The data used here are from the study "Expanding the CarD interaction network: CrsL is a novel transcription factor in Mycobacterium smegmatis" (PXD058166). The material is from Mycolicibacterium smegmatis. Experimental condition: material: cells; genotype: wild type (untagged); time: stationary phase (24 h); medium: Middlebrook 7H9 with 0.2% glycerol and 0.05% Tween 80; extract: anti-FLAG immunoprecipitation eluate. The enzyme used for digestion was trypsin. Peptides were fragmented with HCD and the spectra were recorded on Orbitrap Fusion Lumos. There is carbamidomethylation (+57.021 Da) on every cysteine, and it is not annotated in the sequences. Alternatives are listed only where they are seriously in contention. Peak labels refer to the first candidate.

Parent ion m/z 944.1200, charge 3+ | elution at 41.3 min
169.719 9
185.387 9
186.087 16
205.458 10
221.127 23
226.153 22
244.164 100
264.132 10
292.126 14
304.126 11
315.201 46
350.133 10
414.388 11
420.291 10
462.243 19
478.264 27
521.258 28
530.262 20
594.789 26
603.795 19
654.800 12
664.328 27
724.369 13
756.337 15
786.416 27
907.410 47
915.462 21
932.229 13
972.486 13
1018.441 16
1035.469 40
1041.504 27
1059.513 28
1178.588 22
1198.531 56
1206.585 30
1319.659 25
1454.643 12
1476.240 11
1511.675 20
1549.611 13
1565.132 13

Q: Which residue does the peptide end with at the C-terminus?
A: Lysine, symbol K.

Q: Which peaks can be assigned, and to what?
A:
186.087  internal GQ
221.127  a2
226.153  y2-H2O
244.164  y2
264.132  internal QY-CO
292.126  internal QY
315.201  y3
350.133  internal GEY
462.243  b4
478.264  y4
521.258  b11-H2O^2
530.262  b11^2
594.789  b12-H2O^2
603.795  b12^2
664.328  y6
724.369  b15^2
756.337  y14^2
786.416  b8
907.410  y8
915.462  b9
972.486  b10
1018.441  y9-NH3
1035.469  y9
1041.504  b11-H2O
1059.513  b11
1178.588  a12
1198.531  y10
1206.585  b12
1319.659  b13
1454.643  y13
1511.675  y14

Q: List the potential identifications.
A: TFGRPAGVEGSFLGAGQYQDQGEYAPK (confidence 0.99)

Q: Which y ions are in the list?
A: y2, y3, y4, y6, y8, y9, y10, y13 and y14.

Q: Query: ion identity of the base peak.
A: m/z 244.164 is due to y2, that is, the last 2 residues (PK), charge 1+.

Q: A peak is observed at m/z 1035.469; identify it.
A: The ion at m/z 1035.469 is y9, corresponding to the last 9 residues (QDQGEYAPK), charge 1+.

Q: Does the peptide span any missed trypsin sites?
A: It has none.